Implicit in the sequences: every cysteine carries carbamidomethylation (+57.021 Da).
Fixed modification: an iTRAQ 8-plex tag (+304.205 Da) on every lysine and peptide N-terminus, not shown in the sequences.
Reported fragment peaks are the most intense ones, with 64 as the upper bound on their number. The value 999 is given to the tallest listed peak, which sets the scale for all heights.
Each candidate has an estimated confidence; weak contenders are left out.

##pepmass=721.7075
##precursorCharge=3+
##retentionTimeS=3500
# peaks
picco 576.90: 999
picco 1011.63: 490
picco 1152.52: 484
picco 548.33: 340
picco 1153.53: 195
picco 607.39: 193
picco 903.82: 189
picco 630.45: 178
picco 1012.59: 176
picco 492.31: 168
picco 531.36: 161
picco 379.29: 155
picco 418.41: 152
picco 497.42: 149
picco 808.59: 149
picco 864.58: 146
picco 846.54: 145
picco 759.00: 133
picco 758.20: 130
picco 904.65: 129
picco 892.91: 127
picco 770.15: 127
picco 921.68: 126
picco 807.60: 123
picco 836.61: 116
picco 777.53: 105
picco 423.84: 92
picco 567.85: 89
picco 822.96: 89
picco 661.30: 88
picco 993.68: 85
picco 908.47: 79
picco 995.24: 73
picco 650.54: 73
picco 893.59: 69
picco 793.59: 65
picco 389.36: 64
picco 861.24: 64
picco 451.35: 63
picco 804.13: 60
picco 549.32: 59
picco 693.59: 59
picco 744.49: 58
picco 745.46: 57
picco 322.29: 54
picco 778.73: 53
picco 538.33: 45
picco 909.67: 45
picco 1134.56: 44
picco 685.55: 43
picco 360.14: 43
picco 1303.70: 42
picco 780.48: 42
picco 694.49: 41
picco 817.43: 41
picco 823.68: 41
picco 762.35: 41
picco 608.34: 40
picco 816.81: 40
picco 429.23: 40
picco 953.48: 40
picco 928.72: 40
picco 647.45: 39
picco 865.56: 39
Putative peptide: IIVM(ox)SFPM(ox)DSVDIGFR
Certainty: 0.99
Competing matches: n/a
Mods: oxidation on M4 and oxidation on M8; Formula: C90[13C]7H155N22[15N]O28S2; Theoretical neutral mass: 2162.1059 Da; From protein: Auxilin (Dnajc6, A0A8I6AMT9); Neutral mass: 2162.101 Da; Order not shown by the fragments: P7-M8, S10-V11
Fragment annotation:
| m/z | ion |
|---|---|
| 322.29 | y2 |
| 379.29 | y3 |
| 418.41 | b1 |
| 492.31 | y4 |
| 531.36 | b2 |
| 567.85 | y10-H2O 2+ |
| 576.90 | y10 2+ |
| 607.39 | y5 |
| 608.34 | y5 isotope |
| 630.45 | b3 |
| 650.54 | y11 2+ |
| 770.15 | b11-H2O 2+ |
| 777.53 | b4 |
| 793.59 | y7 |
| 836.61 | b12 2+ or a5 |
| 846.54 | b5-H2O |
| 864.58 | b5 |
| 865.56 | b5 isotope |
| 892.91 | b13 2+ |
| 908.47 | y8 |
| 921.68 | b14 2+ |
| 993.68 | b6-H2O |
| 995.24 | b15 2+ |
| 1011.63 | b6 |
| 1012.59 | b6 isotope |
| 1134.56 | y10-H2O |
| 1152.52 | y10 |
| 1153.53 | y10 isotope |

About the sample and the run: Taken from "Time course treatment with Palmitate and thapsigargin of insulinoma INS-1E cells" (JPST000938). Sample species: Rattus rattus. Conditions of this sample: material: INS-1E insulinoma cells; strain: INS-1E. Peptides were produced with trypsin as the protease. Fragmentation: CID; instrument: LTQ Orbitrap Velos. Fragment m/z values are accurate only to about 0.5.